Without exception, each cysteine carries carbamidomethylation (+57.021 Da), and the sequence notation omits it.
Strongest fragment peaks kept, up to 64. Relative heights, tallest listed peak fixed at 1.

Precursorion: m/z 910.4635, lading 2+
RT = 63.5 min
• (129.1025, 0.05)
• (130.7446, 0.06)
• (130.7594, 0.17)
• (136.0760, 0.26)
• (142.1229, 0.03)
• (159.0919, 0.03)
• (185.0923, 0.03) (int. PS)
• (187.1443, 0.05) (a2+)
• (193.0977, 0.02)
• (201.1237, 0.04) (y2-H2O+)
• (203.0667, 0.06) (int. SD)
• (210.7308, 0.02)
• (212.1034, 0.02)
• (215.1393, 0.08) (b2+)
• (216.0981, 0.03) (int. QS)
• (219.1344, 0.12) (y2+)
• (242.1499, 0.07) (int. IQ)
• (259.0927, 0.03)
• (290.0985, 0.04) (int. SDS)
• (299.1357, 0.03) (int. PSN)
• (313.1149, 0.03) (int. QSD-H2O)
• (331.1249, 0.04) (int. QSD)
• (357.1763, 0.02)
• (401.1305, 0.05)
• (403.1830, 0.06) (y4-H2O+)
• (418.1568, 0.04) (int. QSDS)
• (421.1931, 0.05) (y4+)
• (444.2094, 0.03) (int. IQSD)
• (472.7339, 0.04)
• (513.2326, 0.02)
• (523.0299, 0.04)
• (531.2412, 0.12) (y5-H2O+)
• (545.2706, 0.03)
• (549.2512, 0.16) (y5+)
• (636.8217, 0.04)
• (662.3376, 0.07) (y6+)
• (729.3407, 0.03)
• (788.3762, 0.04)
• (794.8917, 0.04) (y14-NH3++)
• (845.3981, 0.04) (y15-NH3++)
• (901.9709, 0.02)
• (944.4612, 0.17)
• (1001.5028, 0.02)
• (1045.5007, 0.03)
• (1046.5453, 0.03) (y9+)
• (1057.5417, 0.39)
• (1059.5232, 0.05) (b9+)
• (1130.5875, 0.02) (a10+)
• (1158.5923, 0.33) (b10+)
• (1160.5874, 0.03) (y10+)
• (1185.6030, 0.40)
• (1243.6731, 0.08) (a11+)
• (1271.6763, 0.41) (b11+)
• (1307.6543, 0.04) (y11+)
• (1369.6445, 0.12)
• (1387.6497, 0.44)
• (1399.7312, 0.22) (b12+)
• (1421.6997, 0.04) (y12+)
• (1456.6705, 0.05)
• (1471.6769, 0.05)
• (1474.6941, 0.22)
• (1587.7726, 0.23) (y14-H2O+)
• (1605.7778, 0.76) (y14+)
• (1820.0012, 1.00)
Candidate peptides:
1. LTPSNFNREVIQSDSL, probability 99%
Modifications: none | Theoretical neutral mass: 1818.9112 Da | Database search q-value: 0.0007

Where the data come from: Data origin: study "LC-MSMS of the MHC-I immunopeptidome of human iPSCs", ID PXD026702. Origin (species): Homo sapiens. The sample: strain: Fibro-iPSC; material: cells; treatment: untreated; extract: MHC class I immunoprecipitation (W6/32). Digestion enzyme: none used. The instrument was Q Exactive HF.